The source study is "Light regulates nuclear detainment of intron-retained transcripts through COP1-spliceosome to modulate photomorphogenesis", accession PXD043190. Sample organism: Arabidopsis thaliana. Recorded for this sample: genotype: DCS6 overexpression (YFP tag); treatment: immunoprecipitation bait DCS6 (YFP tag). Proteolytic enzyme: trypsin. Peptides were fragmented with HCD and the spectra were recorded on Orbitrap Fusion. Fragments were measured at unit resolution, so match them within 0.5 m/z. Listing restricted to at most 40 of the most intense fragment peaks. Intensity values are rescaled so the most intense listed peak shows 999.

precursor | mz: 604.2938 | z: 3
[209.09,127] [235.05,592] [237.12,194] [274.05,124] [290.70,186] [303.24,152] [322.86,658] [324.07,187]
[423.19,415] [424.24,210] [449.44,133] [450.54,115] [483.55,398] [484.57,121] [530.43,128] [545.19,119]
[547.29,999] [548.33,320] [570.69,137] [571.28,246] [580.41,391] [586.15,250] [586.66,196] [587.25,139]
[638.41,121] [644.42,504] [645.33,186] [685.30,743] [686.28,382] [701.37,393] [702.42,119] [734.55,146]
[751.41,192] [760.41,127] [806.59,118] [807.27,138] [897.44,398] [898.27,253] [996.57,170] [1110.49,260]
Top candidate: YVWHVPDVNGPPM[Oxidation]QR
Conf.: 99%
Calculated monoisotopic mass: 1809.8621 Da
Precursor error: -1.4 ppm
Explained intensity: 59%
Bond coverage: 8 of 14
Neutral mass: 1809.860 Da
Residues whose order the peaks leave open: Y1-H4, P6-D7, P12-M13, Q14-R15
Peak annotations: 235.05 (a2), 303.24 (y2), 322.86 (y5++), 547.29 (y4), 548.33 (y4 isotope), 586.15 (b4), 644.42 (y5), 645.33 (y5 isotope), 685.30 (b5), 686.28 (b5 isotope), 701.37 (y6), 702.42 (y6 isotope), 897.44 (b7), 898.27 (b7 isotope), 996.57 (b8), 1110.49 (b9)